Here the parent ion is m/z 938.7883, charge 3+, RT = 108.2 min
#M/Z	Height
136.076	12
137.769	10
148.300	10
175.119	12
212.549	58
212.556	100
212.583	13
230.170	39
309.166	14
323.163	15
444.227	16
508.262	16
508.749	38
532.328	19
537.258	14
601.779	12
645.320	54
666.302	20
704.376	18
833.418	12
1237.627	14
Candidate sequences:
1. [TMT6plex]-DYHIEEGEEVFYQLEGDMILR, 0.99
Elemental formula: C123[13C]4H189N28[15N]O41S | Calculated monoisotopic mass: 2813.3421 Da | Matched intensity: 60% | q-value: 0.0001 | Precursor neutral mass: 2813.343 Da | Residues whose order the peaks leave open: D1-Y2, I4-E5, V10-F11, Y12-L14, G16-D17, M18-L20
Fragment ions:
175.119 → y1
532.328 → y4
704.376 → y6
833.418 → y7
1237.627 → y10
508.262 → b2
645.320 → b3
323.163 → b3 2+
444.227 → b5 2+
508.749 → b6 2+
537.258 → b7 2+
601.779 → b8 2+
666.302 → b9 2+
136.076 → immonium Y
230.170 → cleaved tag

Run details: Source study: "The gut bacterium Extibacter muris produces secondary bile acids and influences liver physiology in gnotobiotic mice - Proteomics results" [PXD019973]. The sample is from Mus musculus. Conditions of this sample: material: liver. The digestion used trypsin. The measurements were made on Q Exactive HF.